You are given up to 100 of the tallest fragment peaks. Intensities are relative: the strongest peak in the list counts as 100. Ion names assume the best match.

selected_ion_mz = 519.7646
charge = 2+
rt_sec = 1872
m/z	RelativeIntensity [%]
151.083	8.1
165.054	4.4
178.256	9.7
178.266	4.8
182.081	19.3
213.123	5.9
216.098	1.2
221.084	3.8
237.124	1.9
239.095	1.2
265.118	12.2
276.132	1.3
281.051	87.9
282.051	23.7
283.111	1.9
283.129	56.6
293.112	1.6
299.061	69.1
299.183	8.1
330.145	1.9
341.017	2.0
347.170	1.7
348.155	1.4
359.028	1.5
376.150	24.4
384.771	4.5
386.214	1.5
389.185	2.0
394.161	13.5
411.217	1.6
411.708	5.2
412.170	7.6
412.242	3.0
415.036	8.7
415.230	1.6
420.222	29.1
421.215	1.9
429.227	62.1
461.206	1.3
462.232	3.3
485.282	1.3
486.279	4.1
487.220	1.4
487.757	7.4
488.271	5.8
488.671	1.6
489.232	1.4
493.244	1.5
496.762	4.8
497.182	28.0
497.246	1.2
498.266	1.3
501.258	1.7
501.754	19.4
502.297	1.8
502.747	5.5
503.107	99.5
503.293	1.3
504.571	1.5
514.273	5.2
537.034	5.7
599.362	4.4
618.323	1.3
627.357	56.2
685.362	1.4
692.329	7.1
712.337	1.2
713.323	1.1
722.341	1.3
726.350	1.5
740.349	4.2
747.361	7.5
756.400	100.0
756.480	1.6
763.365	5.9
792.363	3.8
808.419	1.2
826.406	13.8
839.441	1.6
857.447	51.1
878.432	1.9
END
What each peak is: 182.081 = y1 | 283.129 = y2 | 412.170 = y3 | 740.349 = y6 | 299.183 = b3 | 386.214 = b4 | 514.273 = b5 | 627.357 = b6 | 756.400 = b7 | 857.447 = b8 | 429.227 = b8++ | 265.118 = y2-H2O | 394.161 = y3-H2O | 722.341 = y6-H2O | 878.432 = y7-H2O | 497.246 = b5-NH3 | 839.441 = b8-H2O | 420.222 = b8-H2O++ | 486.279 = a5 | 599.362 = a6 | 216.098 = int SQ | 485.282 = int RSQL
Possible peptides:
* AARSQLETY | 99%
Elemental formula: C44H71N13O16; Calculated mass: 1037.5142 Da; Error: +0.5 ppm; Intensity explained: 46%; Backbone bonds with an ion: 6 of 8; Source protein: Protein Hook homolog 3 (HOOK3, Q86VS8); Organism: Homo sapiens

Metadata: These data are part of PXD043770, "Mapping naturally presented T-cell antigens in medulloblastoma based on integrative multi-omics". Origin (species): Homo sapiens. Immunopeptidomics atlas of medulloblastoma: HLA class I and class II peptides were immunoprecipitated from tumors of patients and sequenced by LC-MS/MS to find tumor-associated antigens, compared against a benign immunopeptidome database and integrated with transcriptomic and epigenetic data. Each tumor gives HLA class I and, for some, class II eluates, often with repeated injections. The sample: material: brain tumor tissue; clinical group: medulloblastoma; extract: HLA class I immunoprecipitation (W6/32). The peptides under study were measured in the absence of a protease digestion step. Tandem mass spectra were obtained on Orbitrap Fusion Lumos by means of CID fragmentation.